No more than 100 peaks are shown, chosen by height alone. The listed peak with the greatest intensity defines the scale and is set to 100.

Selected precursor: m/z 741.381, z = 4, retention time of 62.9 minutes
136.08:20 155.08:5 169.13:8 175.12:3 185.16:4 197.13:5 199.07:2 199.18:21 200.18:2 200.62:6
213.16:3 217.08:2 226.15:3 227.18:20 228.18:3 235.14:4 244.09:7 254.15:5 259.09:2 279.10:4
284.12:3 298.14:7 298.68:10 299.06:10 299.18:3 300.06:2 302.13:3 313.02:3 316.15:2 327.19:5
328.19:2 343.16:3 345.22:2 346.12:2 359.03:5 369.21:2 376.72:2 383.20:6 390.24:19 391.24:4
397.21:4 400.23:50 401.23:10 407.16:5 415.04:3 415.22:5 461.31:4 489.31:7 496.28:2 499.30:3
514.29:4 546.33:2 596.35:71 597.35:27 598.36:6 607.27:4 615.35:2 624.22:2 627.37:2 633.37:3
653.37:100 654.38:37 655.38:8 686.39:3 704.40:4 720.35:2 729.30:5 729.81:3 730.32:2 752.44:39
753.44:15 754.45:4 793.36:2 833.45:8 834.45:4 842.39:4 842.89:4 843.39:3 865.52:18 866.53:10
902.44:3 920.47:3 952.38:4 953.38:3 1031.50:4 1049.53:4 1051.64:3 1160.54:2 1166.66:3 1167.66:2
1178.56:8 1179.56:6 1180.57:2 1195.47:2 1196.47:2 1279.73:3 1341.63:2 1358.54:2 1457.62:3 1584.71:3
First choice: IIYVGSAESEEYDQVLDSVLVGPVPAGR (confidence 0.99)
Modified residues: none; Calculated mass: 2961.4971 Da; Share of listed intensity explained: 86%; Species: Homo sapiens; Measured neutral mass: 2961.495 Da; Order not fixed by the main ion series: D13-Q14, D17-V19, P25-G27
Explained peaks: 136.08 = immonium Y | 155.08 = internal GP | 169.13 = internal PV-CO | 175.12 = y1 | 185.16 = internal VL-CO | 197.13 = internal PV | 199.07 = internal ES-H2O | 199.18 = a2 | 200.18 = a2 13C | 200.62 = y4 2+ | 213.16 = internal VL | 217.08 = internal ES | 227.18 = b2 | 228.18 = b2 13C | 244.09 = internal DQ | 254.15 = internal VGP | 259.09 = internal EE | 279.10 = internal YD | 284.12 = internal DSV-H2O | 298.14 = internal LDS-H2O | 298.68 = y6 2+ | 299.18 = y6 2+ 13C | 302.13 = internal DSV | 316.15 = internal LDS | 327.19 = y7 2+ | 328.19 = internal VLD | 343.16 = internal DQV | 346.12 = internal ESE | 376.72 = y8 2+ | 383.20 = y4-NH3 | 390.24 = b3 | 391.24 = b3 13C | 400.23 = y4 | 401.23 = y4 13C | 407.16 = internal YDQ | 415.22 = internal VLDS | 461.31 = a4 | 489.31 = b4 | 499.30 = y5 | 546.33 = b5 | 596.35 = y6 | 597.35 = y6 13C | 598.36 = y6 13C2 | 615.35 = b6-H2O | 633.37 = b6 | 653.37 = y7 | 654.38 = y7 13C | 655.38 = y7 13C2 | 686.39 = b7-H2O | 704.40 = b7 | 752.44 = y8 | 753.44 = y8 13C | 754.45 = y8 13C2 | 833.45 = b8 | 834.45 = b8 13C | 865.52 = y9 | 866.53 = y9 13C | 920.47 = b9 | 1031.50 = b10-H2O | 1166.66 = y12 | 1167.66 = y12 13C | 1178.56 = b11 | 1179.56 = b11 13C | 1180.57 = b11 13C2 | 1279.73 = y13 | 1341.63 = b12 | 1584.71 = b14

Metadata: The sample was sourced from Homo sapiens. Digestion protease: trypsin. Method used for fragmentation: HCD.